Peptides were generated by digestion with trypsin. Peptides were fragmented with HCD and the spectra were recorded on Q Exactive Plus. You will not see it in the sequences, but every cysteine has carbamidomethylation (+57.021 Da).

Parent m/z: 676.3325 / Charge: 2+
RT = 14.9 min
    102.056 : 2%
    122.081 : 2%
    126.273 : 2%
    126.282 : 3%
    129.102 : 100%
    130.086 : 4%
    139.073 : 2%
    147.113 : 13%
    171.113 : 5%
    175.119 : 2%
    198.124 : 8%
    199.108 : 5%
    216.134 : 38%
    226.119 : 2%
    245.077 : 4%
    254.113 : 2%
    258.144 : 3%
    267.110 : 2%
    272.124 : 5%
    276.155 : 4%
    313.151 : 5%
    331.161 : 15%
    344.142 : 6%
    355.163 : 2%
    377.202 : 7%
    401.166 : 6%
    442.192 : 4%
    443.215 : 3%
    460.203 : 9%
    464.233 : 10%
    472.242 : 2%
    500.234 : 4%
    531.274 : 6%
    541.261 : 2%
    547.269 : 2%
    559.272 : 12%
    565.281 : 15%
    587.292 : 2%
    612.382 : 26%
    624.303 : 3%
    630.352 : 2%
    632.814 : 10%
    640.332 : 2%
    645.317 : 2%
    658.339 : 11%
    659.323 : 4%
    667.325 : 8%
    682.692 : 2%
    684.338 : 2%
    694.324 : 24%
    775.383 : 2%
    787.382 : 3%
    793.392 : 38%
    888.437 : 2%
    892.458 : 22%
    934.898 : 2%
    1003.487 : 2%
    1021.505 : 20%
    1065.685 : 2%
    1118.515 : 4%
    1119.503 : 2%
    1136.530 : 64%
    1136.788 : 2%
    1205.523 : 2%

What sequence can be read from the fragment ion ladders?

Neutral precursor mass: 1350.650 Da, from m/z 676.3325 at charge 2+.

From a start of water plus a proton (19.018), the y ions read from the C-terminal end:
y1 147.113: +128.095 = K
y2 276.155: +129.042 = E
y3 377.202: +101.047 = T
y4 464.233: +87.031 = S
y5 565.281: +101.048 = T
y6 694.324: +129.043 = E
y7 793.392: +99.068 = V
y8 892.458: +99.066 = V
y9 1021.505: +129.047 = E
y10 1136.530: +115.025 = D
From the last y ion to the whole peptide (MH+): 215.13 = perhaps K + S (order unknown)

Reading from the N-terminal end, the b series starts at a proton (1.007):
b2 216.134: +215.127 = perhaps K + S (order unknown)
b3 331.161: +115.027 = D
b4 460.203: +129.042 = E
b5 559.272: +99.069 = V
b6 658.339: +99.067 = V
b7 787.382: +129.043 = E
b8 888.437: +101.055 = T

Together the steps give [gap 215.127]DEVVETSTEK, with each open stretch written as its mass.

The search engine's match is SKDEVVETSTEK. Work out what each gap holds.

215.127 = SK (calculated 215.127)
Calculated mass 1350.651 Da; observed 1350.650 Da.

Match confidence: very strong
Fragment matches: 102.056 immonium E | 129.102 y1-H2O | 130.086 y1-NH3 | 147.113 y1 | 198.124 b2-H2O | 199.108 b2-NH3 | 216.134 b2 | 245.077 int DE | 258.144 y2-H2O | 276.155 y2 | 313.151 b3-H2O | 331.161 b3 | 344.142 int DEV | 377.202 y3 | 442.192 b4-H2O | 443.215 int DEVV | 460.203 b4 | 464.233 y4 | 472.242 int KDEV | 531.274 a5 | 541.261 b5-H2O | 547.269 y5-H2O | 559.272 b5 | 565.281 y5 | 624.303 y11-NH3²⁺ | 632.814 y11²⁺ | 640.332 b6-H2O | 658.339 b6 | 667.325 precursor-H2O²⁺ | 694.324 y6 | 775.383 y7-H2O | 787.382 b7 | 793.392 y7 | 888.437 b8 | 892.458 y8 | 1003.487 y9-H2O | 1021.505 y9 | 1118.515 y10-H2O | 1119.503 y10-NH3 | 1136.530 y10